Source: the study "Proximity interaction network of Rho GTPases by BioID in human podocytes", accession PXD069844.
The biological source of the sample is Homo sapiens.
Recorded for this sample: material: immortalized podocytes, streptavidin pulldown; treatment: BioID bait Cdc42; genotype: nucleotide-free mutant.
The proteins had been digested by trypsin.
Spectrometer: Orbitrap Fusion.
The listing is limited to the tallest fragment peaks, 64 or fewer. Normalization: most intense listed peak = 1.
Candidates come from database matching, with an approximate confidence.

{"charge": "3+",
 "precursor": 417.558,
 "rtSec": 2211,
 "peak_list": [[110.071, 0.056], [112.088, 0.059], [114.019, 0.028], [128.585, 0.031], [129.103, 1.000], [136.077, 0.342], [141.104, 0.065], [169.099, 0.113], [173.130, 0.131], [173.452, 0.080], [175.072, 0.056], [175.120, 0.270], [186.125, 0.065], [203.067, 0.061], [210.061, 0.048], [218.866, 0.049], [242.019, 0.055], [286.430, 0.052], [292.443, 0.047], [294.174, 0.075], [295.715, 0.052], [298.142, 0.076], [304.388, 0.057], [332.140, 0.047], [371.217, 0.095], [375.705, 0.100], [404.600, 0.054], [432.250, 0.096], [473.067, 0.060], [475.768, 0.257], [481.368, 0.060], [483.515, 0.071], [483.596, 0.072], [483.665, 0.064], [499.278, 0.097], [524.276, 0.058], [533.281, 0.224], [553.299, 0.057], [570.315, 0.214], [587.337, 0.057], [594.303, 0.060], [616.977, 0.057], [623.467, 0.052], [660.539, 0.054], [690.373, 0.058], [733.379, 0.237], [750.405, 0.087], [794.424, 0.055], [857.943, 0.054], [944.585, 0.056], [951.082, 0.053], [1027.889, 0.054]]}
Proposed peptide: GKDSLYAQGRR
Confidence in the match: firm
Lower-ranked matches: none close
Matched intensity: 47%; Bond coverage: 6 of 10; From protein: Ribosomal protein eL42-like (RPL36AL, Q969Q0); Protein positions: 29-39; Neutral mass: 1249.652 Da; Residues the ladder does not order: G1-K2, A7-R10
Ions assigned: y1 = 175.120 | y5 = 587.337 | y5^2+ = 294.174 | y6 = 750.405 | y6^2+ = 375.705 | y7^2+ = 432.250 | y8^2+ = 475.768 | y9^2+ = 533.281 | b2 = 186.125 | y3-17 = 371.217 | y4-17 = 499.278 | y5-17 = 570.315 | y6-17 = 733.379 | y9-18^2+ = 524.276 | b2-17 = 169.099 | int(DS-28) = 175.072 | int(DS) = 203.067 | immonium R-17 = 112.088 | immonium Y = 136.077